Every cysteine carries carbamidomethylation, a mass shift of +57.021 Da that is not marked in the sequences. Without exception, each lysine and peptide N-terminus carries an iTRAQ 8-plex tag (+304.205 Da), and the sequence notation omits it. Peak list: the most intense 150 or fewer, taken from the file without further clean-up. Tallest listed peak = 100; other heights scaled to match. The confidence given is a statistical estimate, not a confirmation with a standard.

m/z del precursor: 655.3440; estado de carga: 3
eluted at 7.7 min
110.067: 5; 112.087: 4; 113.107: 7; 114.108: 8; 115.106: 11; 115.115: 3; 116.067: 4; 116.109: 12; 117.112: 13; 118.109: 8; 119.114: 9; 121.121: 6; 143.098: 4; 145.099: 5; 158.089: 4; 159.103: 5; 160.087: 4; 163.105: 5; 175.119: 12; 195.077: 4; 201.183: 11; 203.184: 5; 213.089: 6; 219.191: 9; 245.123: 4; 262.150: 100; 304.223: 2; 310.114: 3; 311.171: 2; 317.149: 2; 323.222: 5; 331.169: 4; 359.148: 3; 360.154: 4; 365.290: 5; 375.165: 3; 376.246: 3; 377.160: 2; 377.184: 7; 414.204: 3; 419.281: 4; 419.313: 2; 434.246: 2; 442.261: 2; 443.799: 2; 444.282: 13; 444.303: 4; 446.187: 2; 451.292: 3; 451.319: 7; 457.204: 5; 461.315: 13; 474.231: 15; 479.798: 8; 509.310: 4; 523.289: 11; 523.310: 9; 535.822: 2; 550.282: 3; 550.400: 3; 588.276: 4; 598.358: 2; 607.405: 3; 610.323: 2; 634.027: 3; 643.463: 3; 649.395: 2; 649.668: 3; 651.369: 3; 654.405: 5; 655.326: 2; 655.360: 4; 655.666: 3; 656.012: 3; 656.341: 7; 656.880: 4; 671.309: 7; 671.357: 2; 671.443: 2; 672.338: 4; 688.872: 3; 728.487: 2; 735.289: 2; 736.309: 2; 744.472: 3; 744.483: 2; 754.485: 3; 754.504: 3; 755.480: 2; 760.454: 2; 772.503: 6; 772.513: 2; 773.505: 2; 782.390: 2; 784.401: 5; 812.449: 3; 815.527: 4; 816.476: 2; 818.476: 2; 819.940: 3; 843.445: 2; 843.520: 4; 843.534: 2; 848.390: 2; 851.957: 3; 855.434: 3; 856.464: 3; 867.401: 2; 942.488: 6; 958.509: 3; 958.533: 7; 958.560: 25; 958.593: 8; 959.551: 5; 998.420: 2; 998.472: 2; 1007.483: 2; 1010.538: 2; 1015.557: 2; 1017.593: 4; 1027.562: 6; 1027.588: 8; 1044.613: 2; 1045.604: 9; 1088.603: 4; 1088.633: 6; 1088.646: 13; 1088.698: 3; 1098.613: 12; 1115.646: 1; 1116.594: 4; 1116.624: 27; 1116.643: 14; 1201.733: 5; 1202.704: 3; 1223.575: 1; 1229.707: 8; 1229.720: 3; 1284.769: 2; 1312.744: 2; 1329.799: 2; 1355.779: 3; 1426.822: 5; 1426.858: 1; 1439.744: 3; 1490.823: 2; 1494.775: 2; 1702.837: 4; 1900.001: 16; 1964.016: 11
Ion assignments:
mz,ion
175.119,y1 +R
262.150,y2 +S
377.184,y3 +N(deam)
474.231,y4 +P
588.276,y5 +N
848.390,y7 +LM(ox)
461.315,b1 +R
671.443,b3 +PI
772.503,b4 +T
843.520,b5 +A
958.560,b6 +D
1045.604,b7 +S
523.310,b7(2+)
1116.624,b8 +A
1229.720,b9 +L
688.872,b10(2+) +M(ox)
1490.823,b11 +N
851.957,b13(2+) +PN(deam)
158.089,y1-NH3
245.123,y2-NH3
360.154,y3-NH3
457.204,y4-NH3
671.309,y6-CH4SO
359.148,y6-H2O(2+)
784.401,y7-CH4SO
855.434,y8-CH4SO
754.485,b4-H2O
1027.588,b7-H2O
1098.613,b8-H2O
843.445,b13-NH3(2+)
643.463,a3
1088.646,a8
649.668,prec-NH3(3+)
1964.016,prec
213.089,internal PN(deam)
112.087,R-NH3 immonium
113.107,tag reporter
114.108,tag reporter
115.106,tag reporter
115.115,tag reporter
116.109,tag reporter
117.112,tag reporter
118.109,tag reporter
119.114,tag reporter
121.121,tag reporter
773.505,b4+i
Candidates, best first:
1. RPITADSALM(ox)NPN(deam)SR (very high, 99%)
Chemical formula: C74[13C]7H138N25[15N]O28S
Share of listed intensity explained: 51%
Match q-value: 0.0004
Observed mass: 1963.010 Da
Residues the ladder does not order: P2-I3

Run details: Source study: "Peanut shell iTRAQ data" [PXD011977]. Source species: Arachis hypogaea. Conditions of this sample: run type: fraction series; material: shell; extract: high-pH reversed-phase peptide fraction; itraq channels: mixed treatment conditions. Protein cleavage by trypsin. Data were collected on TripleTOF 5600.